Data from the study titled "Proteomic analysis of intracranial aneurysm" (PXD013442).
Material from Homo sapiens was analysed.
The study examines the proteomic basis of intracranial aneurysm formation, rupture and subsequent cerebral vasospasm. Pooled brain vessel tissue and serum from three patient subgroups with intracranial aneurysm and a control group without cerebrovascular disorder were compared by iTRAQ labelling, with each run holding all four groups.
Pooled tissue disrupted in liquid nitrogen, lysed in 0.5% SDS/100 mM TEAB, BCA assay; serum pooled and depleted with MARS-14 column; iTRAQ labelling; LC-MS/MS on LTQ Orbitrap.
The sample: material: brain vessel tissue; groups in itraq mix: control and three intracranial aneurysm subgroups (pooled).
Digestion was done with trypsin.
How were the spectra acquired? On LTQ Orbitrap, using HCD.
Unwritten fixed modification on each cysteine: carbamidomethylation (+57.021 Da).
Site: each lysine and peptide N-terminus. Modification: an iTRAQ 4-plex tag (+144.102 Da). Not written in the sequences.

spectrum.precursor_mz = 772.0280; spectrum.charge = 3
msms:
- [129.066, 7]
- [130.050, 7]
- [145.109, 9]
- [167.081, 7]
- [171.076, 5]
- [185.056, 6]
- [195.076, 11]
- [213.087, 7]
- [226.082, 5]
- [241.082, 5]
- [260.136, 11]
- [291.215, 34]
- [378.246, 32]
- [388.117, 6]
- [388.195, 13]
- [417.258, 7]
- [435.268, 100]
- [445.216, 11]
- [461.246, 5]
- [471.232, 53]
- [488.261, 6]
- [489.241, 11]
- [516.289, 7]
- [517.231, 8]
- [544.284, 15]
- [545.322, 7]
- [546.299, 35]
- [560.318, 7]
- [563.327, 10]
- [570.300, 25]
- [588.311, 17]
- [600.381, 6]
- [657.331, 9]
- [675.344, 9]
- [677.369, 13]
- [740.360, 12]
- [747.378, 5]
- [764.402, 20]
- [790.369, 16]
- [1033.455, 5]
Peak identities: 291.215 y1+, 378.246 y2+, 435.268 y3+, 563.327 y4+, 677.369 y5+, 764.402 y6+, 260.136 b1+, 388.195 b2+, 489.241 b3+, 588.311 b4+, 675.344 b5+, 790.369 b6+, 1033.455 b8+, 417.258 y3-H2O+, 546.299 y4-NH3+, 747.378 y6-NH3+, 471.232 b3-H2O+, 570.300 b4-H2O+, 657.331 b5-H2O+, 461.246 a3+, 560.318 a4+, 145.109 cleaved tag
Top hit: DQTVSDNELQEM(+15.99)SNQGSK
Estimated confidence: 99%
PTMs: oxidation on M12; Formula: C86[13C]6H152N26[15N]2O39S; Explained intensity: 76%; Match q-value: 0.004; From protein: Clusterin (CLU, P10909); Protein positions: 23-40; Protein's organism: Homo sapiens; Observed mass: 2313.062 Da; Peptide ends: one end was not made by the enzyme